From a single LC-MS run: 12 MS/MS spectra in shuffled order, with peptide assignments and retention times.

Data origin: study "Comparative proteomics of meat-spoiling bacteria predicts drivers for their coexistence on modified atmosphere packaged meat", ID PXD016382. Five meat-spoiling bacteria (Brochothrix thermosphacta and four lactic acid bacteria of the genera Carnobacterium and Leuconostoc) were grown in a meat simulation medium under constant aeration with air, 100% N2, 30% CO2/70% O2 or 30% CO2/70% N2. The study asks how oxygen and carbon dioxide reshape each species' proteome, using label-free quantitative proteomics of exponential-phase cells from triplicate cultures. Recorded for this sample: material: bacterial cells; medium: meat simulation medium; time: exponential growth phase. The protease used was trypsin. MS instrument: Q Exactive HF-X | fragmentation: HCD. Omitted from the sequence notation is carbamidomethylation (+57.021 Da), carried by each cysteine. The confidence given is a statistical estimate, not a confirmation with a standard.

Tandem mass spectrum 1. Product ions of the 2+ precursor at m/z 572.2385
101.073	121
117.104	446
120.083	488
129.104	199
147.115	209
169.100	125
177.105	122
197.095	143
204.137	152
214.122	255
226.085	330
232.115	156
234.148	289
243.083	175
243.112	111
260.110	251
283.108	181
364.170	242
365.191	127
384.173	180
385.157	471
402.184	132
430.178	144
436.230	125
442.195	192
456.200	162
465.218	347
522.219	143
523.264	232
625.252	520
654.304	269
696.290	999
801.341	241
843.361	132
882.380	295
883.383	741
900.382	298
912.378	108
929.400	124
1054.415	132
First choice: ENGFACTCGK
Est. probability: 0.99
Peak annotations:
- imm F, 120.083
- y1-H2O+, 129.104
- y1+, 147.115
- y2+, 204.137
- b2-H2O+, 226.085
- b3-H2O+, 283.108
- y3+, 364.170
- b4-H2O+, 430.178
- y4+, 465.218
- y5+, 625.252
- y6+, 696.290
- y7+, 843.361
- y8-H2O+, 882.380
- y8+, 900.382
tR = 27.1 min

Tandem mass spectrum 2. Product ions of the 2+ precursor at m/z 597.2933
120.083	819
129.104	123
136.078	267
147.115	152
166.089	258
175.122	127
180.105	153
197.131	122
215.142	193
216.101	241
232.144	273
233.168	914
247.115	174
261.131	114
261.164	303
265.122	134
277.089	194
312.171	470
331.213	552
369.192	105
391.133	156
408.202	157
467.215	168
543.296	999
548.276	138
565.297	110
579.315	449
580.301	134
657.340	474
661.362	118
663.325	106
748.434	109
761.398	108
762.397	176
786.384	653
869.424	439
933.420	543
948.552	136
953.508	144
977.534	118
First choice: FLM(ox)ENPDVGR
Est. probability: 0.99
Peak annotations:
- imm F, 120.083
- y1+, 175.122
- y2+, 232.144
- a2+, 233.168
- int(LM(ox)), 261.131
- b2+, 261.164
- int(M(ox)E), 277.089
- y3+, 331.213
- int(M(ox)EN), 391.133
- b3+, 408.202
- y8++, 467.215
- y5+, 543.296
- parent-CH4SO++, 565.297
- y6+, 657.340
- y7+, 786.384
- y8-CH4SO+, 869.424
- y8+, 933.420
tR = 36.7 min

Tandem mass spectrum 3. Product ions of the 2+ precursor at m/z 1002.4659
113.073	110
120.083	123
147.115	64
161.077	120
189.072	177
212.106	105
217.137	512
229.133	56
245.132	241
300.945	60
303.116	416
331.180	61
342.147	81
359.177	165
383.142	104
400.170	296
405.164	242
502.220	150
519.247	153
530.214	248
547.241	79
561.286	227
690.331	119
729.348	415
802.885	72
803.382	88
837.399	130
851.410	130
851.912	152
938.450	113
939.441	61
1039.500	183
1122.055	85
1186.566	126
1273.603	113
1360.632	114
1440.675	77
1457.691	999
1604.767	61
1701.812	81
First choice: GMNPFPSSFTTFEGGNWK
Est. probability: 0.99
Peak annotations:
- imm F, 120.083
- y1+, 147.115
- a2+, 161.077
- b2+, 189.072
- int(NP), 212.106
- int(PF-CO), 217.137
- int(PF), 245.132
- b3+, 303.116
- int(NPF), 359.177
- b4-NH3+, 383.142
- b4+, 400.170
- a5+, 519.247
- b5-NH3+, 530.214
- b5+, 547.241
- y5+, 561.286
- y6+, 690.331
- y13++, 729.348
- y14++, 802.885
- y14++ isotope, 803.382
- y7+, 837.399
- y15++, 851.410
- y15++ isotope, 851.912
- y8+, 938.450
- y9+, 1039.500
- y10+, 1186.566
- y11+, 1273.603
- y12+, 1360.632
- y13-NH3+, 1440.675
- y13+, 1457.691
- y14+, 1604.767
- y15+, 1701.812
tR = 58.3 min

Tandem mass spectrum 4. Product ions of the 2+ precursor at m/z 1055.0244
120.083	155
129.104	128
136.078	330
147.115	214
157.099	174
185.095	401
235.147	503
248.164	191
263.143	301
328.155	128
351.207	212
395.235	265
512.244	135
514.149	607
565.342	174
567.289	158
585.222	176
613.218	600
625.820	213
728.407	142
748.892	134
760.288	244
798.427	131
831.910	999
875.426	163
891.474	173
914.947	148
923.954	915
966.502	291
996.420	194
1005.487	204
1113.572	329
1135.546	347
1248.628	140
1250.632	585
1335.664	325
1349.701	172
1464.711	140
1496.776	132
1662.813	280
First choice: VYPSPTESIEDYYGLFTK
Est. probability: 0.99
Peak annotations:
- imm F, 120.083
- y1-H2O+, 129.104
- imm Y, 136.078
- y1+, 147.115
- int(PS-CO), 157.099
- int(PS), 185.095
- a2+, 235.147
- y2+, 248.164
- b2+, 263.143
- int(PTE), 328.155
- y3+, 395.235
- int(PSPTE), 512.244
- y5+, 565.342
- y6+, 728.407
- y14++, 831.910
- y15++, 875.426
- y7+, 891.474
- y16-H2O++, 914.947
- y16++, 923.954
- y17++, 1005.487
- y9+, 1135.546
- y10+, 1248.628
- y11+, 1335.664
- y12+, 1464.711
- y14+, 1662.813
tR = 60.4 min

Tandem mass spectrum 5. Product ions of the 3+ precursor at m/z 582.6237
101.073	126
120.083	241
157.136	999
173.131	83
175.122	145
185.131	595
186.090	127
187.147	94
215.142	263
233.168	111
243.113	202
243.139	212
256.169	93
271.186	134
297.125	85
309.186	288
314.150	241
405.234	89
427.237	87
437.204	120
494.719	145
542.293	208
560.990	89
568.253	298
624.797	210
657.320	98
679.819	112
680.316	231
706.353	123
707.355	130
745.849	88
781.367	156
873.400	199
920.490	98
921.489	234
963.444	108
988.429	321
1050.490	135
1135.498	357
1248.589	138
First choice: ALANQLFDSEDHMVR
Est. probability: 0.99
Peak annotations:
- imm Q, 101.073
- imm F, 120.083
- a2+, 157.136
- y1+, 175.122
- b2+, 185.131
- int(AN), 186.090
- int(NQ), 243.113
- b3+, 256.169
- int(ANQ), 314.150
- y3+, 405.234
- int(LANQ), 427.237
- y7++, 437.204
- y8++, 494.719
- y4+, 542.293
- y9++, 568.253
- y10++, 624.797
- y5+, 657.320
- y11-H2O++, 679.819
- y11-NH3++, 680.316
- y12++, 745.849
- y13++, 781.367
- y7+, 873.400
- y8+, 988.429
- y9+, 1135.498
- y10+, 1248.589
tR = 47.6 min

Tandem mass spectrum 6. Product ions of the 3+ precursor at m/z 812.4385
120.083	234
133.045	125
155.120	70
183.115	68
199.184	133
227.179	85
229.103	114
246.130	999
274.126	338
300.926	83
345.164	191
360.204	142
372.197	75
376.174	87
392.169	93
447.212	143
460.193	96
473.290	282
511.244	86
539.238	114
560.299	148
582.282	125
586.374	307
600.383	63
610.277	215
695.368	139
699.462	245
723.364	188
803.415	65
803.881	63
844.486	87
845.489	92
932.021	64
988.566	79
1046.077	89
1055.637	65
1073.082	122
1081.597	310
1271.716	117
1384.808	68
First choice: CLADLNLNHLTDNELLIIANR
Est. probability: 0.99
Peak annotations:
- a1+, 133.045
- int(LL-CO), 199.184
- int(LL), 227.179
- a2+, 246.130
- b2+, 274.126
- b3+, 345.164
- y3+, 360.204
- b4+, 460.193
- y4+, 473.290
- y5+, 586.374
- y6+, 699.462
- b14-NH3++, 803.881
- y16++, 932.021
- y17++, 988.566
- y18++, 1046.077
- y9+, 1055.637
- y19-NH3++, 1073.082
- y19++, 1081.597
- y11+, 1271.716
- y12+, 1384.808
tR = 60.3 min

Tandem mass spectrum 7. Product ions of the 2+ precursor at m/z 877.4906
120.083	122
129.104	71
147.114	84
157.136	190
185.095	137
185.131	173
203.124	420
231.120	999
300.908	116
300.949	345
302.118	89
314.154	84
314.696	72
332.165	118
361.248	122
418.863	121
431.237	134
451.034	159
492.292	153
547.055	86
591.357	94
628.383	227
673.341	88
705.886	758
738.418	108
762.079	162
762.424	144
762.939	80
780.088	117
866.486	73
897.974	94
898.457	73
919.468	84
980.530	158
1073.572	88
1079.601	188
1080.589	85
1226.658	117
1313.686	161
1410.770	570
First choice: VMIPSFVNQFVMTLK
Est. probability: 0.90
Peak annotations:
- imm F, 120.083
- y1-H2O+, 129.104
- y1+, 147.114
- int(PS), 185.095
- a2+, 203.124
- b2+, 231.120
- int(PSF-H2O), 314.154
- int(PSF), 332.165
- y3+, 361.248
- y4+, 492.292
- y5+, 591.357
- int(PSFVNQ), 673.341
- y12++, 705.886
- y6+, 738.418
- y13++, 762.424
- y7+, 866.486
- y8+, 980.530
- y9+, 1079.601
- y10+, 1226.658
- y11+, 1313.686
- y12+, 1410.770
tR = 68.7 min

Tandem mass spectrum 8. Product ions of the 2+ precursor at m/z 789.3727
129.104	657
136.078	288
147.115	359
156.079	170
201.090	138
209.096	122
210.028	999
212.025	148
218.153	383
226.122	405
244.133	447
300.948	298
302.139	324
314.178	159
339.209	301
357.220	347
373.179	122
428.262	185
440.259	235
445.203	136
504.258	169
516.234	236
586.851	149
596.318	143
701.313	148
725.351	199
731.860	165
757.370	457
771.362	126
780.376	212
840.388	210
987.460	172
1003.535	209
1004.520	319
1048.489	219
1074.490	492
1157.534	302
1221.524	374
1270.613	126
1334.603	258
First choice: DKLM(ox)SFDENTYAK
Est. probability: 0.99
Peak annotations:
- y1-H2O+, 129.104
- imm Y, 136.078
- y1+, 147.115
- y2+, 218.153
- b2-H2O+, 226.122
- b2+, 244.133
- b3-H2O+, 339.209
- b3+, 357.220
- b4-CH4SO+, 440.259
- b4+, 504.258
- y5+, 596.318
- y6+, 725.351
- y12++, 731.860
- parent-CH4SO++, 757.370
- parent-H2O++, 780.376
- y7+, 840.388
- y8+, 987.460
- y9+, 1074.490
- y10-CH4SO+, 1157.534
- y10+, 1221.524
- y11-CH4SO+, 1270.613
- y11+, 1334.603
tR = 36.6 min

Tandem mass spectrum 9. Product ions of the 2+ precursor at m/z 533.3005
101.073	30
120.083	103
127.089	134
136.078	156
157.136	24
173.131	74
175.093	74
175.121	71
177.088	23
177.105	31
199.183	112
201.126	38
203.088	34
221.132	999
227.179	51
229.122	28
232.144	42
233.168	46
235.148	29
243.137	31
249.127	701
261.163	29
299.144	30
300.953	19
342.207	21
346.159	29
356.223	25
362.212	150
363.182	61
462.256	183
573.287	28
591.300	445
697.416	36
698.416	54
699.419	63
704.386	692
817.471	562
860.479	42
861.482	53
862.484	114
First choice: TFIIEVMGR
Est. probability: 0.99
Peak annotations:
- imm F, 120.083
- y1+, 175.121
- int(II-CO), 199.183
- int(EV-CO), 201.126
- a2+, 221.132
- int(II), 227.179
- int(EV), 229.122
- y2+, 232.144
- int(FI-CO), 233.168
- int(IE), 243.137
- b2+, 249.127
- int(FI), 261.163
- int(IEV), 342.207
- y3-NH3+, 346.159
- int(IIE), 356.223
- b3+, 362.212
- y3+, 363.182
- y4+, 462.256
- y5-H2O+, 573.287
- y5+, 591.300
- y6+, 704.386
- y7+, 817.471
tR = 55.0 min

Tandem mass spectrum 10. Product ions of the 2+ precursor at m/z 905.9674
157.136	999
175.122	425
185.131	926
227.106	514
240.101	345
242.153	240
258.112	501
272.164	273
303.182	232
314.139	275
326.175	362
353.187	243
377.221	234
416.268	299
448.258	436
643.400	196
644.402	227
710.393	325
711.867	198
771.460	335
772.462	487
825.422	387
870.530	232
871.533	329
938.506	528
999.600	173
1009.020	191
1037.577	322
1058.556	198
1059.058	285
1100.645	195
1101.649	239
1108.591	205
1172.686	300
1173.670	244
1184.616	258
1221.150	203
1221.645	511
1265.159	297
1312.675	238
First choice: EQIQQM(ox)VLDYVATTR
Est. probability: 0.99
Peak annotations:
- y1+, 175.122
- b2-H2O+, 240.101
- b2+, 258.112
- int(VAT), 272.164
- b3-H2O+, 353.187
- y3+, 377.221
- y4+, 448.258
- y6+, 710.393
- y12-H2O++, 711.867
- y7+, 825.422
- y8+, 938.506
- y9+, 1037.577
- y10+, 1184.616
- y11+, 1312.675
tR = 54.2 min

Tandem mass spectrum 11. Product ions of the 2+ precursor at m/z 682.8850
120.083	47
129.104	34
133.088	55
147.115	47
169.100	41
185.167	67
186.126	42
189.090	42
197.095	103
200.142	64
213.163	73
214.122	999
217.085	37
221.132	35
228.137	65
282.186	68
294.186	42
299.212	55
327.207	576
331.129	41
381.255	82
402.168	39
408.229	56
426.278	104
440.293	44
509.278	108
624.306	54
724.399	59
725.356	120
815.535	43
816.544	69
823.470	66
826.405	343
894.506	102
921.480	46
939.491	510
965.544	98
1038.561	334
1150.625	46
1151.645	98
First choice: VNIVLTTDTNFK
Est. probability: 0.99
Peak annotations:
- imm F, 120.083
- y1-H2O+, 129.104
- y1+, 147.115
- int(IV-CO), 185.167
- a2+, 186.126
- b2-NH3+, 197.095
- int(NI-CO), 200.142
- int(IV), 213.163
- b2+, 214.122
- int(NI), 228.137
- y2+, 294.186
- a3+, 299.212
- b3+, 327.207
- y3+, 408.229
- b4+, 426.278
- int(NIVL), 440.293
- y4+, 509.278
- y5+, 624.306
- y6+, 725.356
- y7+, 826.405
- y8-H2O+, 921.480
- y8+, 939.491
- y9+, 1038.561
- y10+, 1151.645
Likely co-fragmented peptide: DTGGAAAVESLTFK/2 at m/z 683.86, with b2+ 217.085, b4+ 331.129, b5+ 402.168, y6+ 724.399, y7+ 823.470, y8+ 894.506, y9+ 965.544, y12+ 1150.625
tR = 49.5 min

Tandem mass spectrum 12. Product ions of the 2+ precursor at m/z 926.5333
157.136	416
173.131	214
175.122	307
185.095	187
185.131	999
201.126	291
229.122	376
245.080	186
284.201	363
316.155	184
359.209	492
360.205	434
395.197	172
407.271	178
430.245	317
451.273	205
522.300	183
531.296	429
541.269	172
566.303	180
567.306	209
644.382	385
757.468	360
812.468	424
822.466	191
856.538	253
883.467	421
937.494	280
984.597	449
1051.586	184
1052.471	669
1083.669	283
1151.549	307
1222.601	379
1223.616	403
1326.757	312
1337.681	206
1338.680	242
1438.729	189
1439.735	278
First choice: IDPSLNEVQVIITAPSR
Est. probability: 0.90
Peak annotations:
- y1+, 175.122
- a2+, 201.126
- b2+, 229.122
- y3+, 359.209
- b4-H2O+, 395.197
- y4+, 430.245
- y5+, 531.296
- int(PSLNE), 541.269
- y6+, 644.382
- y7+, 757.468
- y15++, 812.468
- y8+, 856.538
- y9+, 984.597
- y10+, 1083.669
- y12+, 1326.757
tR = 57.5 min